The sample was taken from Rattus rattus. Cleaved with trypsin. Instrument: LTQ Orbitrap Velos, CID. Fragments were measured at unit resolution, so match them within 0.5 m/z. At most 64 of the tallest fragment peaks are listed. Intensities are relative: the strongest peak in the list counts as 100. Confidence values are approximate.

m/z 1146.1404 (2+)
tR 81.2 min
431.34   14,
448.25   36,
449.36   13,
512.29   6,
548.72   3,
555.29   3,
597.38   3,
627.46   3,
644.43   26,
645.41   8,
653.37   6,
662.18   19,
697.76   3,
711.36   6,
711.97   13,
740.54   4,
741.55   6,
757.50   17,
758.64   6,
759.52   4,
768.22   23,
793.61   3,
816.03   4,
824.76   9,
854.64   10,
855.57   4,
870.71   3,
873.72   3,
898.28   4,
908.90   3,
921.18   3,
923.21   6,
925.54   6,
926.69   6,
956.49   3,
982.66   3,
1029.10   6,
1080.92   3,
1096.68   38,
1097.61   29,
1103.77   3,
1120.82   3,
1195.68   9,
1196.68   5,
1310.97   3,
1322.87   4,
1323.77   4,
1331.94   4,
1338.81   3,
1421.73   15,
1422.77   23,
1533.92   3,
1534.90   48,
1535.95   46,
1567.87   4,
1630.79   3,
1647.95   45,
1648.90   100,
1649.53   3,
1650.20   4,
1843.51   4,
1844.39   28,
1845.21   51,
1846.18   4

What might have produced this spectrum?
{"(+304.21)-HIADLAGNPEVILPVPAFN": "near certain, 99%"}

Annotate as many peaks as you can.
y_4-NH3+: 431.34
y_4+: 448.25
y_4+ isotope: 449.36
b_2+: 555.29
b_9++: 597.38
y_6-NH3+: 627.46
y_6+: 644.43
y_6+ isotope: 645.41
b_10++: 662.18
y_7-NH3+: 740.54
b_4+: 741.55
y_7+: 757.50
y_7+ isotope: 758.64
b_12++: 768.22
b_13++: 824.76
b_5+: 854.64
b_5+ isotope: 855.57
y_8+: 870.71
b_6+: 925.54
b_7+: 982.66
b_8+: 1096.68
b_8+ isotope: 1097.61
y_11+: 1195.68
y_11+ isotope: 1196.68
b_10+: 1322.87
b_10+ isotope: 1323.77
b_11+: 1421.73
y_15-NH3+: 1533.92
b_12+: 1534.90
b_12+ isotope: 1535.95
b_13+: 1647.95
y_16-NH3+: 1648.90